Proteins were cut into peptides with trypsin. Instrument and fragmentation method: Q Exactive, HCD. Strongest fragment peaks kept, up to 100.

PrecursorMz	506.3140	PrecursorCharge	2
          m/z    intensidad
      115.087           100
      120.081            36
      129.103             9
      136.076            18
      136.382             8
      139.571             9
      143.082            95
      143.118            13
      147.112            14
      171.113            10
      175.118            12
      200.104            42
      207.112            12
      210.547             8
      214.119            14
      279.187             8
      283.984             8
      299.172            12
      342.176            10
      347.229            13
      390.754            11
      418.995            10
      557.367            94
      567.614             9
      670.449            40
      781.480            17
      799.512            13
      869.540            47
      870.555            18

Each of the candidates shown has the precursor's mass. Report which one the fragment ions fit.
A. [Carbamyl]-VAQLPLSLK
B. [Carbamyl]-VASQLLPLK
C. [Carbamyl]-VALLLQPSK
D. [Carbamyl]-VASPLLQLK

Candidate A: [Carbamyl]-VAQLPLSLK.

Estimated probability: 0.85
Fragment annotation: a1 (115.087), y1-H2O (129.103), b1 (143.082), y1 (147.112), internal-AQ (200.104), b2 (214.119), y5^2 (279.187), b3 (342.176), y3 (347.229), y7-H2O^2 (390.754), y5 (557.367), y6 (670.449), y7-NH3 (781.480), y8 (869.540)